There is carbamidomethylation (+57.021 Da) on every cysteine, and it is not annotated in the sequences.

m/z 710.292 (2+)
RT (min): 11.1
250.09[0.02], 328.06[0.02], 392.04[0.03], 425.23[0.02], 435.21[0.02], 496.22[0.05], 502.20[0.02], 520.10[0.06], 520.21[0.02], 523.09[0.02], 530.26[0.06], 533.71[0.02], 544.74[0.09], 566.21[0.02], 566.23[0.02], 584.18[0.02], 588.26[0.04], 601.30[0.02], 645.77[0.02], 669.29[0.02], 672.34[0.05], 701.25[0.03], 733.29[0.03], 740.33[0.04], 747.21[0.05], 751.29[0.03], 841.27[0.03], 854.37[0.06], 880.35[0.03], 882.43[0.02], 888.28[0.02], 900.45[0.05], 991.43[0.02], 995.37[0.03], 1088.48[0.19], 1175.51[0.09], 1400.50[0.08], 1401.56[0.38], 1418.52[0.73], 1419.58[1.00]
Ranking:
1. EDSPHNAEDFMK [secure, 99%]
Mods: none
Formula: C59H86N16O23S
Calculated mass: 1418.5772 Da
Bonds covered: 9 of 11
Species: Akkermansia muciniphila
Residues whose order the peaks leave open: F10-K12
Labelled peaks:
| m/z | ion |
|---|---|
| 425.23 | y3 |
| 496.22 | y8++ |
| 544.74 | y9++ |
| 566.21 | b5 |
| 588.26 | y10++ |
| 645.77 | y11++ |
| 669.29 | y5 |
| 733.29 | b7-H2O |
| 740.33 | y6 |
| 751.29 | b7 |
| 854.37 | y7 |
| 880.35 | b8 |
| 991.43 | y8 |
| 995.37 | b9 |
| 1088.48 | y9 |
| 1175.51 | y10 |
| 1419.58 | precursor |

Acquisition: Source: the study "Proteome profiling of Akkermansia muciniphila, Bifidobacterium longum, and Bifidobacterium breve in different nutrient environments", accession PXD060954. Organism(s): Akkermansia muciniphila ATCC BAA-835. Experimental condition: strain: ATCC BAA-835; treatment: monoculture; medium: BHI base medium; material: cell pellet; time: 24 h. The digesting enzyme was trypsin. Run on timsTOF Pro.